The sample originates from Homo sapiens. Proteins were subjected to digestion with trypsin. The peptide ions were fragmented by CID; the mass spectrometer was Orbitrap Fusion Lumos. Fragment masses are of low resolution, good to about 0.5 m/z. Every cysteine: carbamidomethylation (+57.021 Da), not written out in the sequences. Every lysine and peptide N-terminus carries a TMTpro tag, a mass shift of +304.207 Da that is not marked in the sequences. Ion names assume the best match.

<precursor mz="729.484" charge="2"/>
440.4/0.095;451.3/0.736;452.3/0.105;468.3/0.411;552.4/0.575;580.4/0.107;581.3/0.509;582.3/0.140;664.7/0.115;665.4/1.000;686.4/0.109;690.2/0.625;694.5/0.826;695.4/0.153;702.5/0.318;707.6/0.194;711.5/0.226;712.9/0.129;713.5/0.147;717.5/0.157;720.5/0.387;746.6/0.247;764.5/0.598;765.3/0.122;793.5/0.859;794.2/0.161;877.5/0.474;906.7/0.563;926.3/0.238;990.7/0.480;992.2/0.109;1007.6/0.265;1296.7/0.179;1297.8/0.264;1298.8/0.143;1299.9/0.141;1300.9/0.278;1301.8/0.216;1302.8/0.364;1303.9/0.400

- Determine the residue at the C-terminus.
  Lysine (K)

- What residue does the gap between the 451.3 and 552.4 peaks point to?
  Taking the difference yields 101.1, in agreement with threonine (T), residue mass 101.0.

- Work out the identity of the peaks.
  y1 +K at 451.3 | y2 +T at 552.4 | y3 +L at 665.4 | y4 +V at 764.5 | y5 +L at 877.5 | y6 +L at 990.7 | b1 +Y at 468.3 | b2 +L at 581.3 | b3 +L at 694.5 | b4 +V at 793.5 | b5 +L at 906.7 | b6 +T at 1007.6 | a1 at 440.4 | prec-H2O++ at 720.5 | y1 13C at 452.3 | b2 13C at 582.3 | b3 13C at 695.4 | y4 13C at 765.3

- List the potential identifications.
  YLLVLTK
Confidence: fairly confident, 90%
Runners-up: YLIVITK [doubtful, 5%]